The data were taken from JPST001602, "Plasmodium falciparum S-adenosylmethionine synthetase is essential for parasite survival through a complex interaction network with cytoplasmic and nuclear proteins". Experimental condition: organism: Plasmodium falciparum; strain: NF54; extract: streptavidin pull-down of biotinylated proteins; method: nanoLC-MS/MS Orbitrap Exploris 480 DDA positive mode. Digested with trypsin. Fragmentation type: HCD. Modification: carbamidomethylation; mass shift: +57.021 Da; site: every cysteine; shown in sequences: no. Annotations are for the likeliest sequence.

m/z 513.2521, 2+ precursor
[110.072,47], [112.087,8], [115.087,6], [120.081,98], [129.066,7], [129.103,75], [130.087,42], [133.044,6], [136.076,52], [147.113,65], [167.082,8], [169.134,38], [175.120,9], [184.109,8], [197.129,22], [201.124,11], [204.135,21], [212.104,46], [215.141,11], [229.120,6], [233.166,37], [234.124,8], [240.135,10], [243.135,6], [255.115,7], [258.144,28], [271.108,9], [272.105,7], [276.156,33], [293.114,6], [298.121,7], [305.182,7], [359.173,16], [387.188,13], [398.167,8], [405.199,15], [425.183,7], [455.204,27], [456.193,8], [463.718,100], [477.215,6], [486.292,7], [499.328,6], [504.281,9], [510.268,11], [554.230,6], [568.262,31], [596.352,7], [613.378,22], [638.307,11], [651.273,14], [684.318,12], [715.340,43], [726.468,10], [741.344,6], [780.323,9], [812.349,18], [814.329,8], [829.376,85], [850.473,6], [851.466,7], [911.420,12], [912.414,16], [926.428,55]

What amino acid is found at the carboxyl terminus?
Lysine [K].

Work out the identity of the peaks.
147.113 y(1) +K | 276.156 y(2) +E | 405.199 y(3) +E | 568.262 y(4) +Y | 829.376 y(6) +NF | 926.428 y(7) +P | 463.718 y(7)++ | 197.129 b(2) +VP | 129.103 y(1)-H2O | 130.087 y(1)-NH3 | 258.144 y(2)-H2O | 387.188 y(3)-H2O | 812.349 y(6)-NH3 | 455.204 y(7)-NH3++ | 169.134 a(2) | 184.109 int PN-CO | 212.104 int PN | 293.114 int YE | 359.173 int PNF | 425.183 int NFY | 554.230 int NFYE | 780.323 int PNFYEE | 120.081 immonium F | 136.076 immonium Y

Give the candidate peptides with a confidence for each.
VPNFYEEK, probability 99%

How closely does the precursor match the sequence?
Compared with the calculated m/z (513.2506), the error amounts to +3.0 ppm.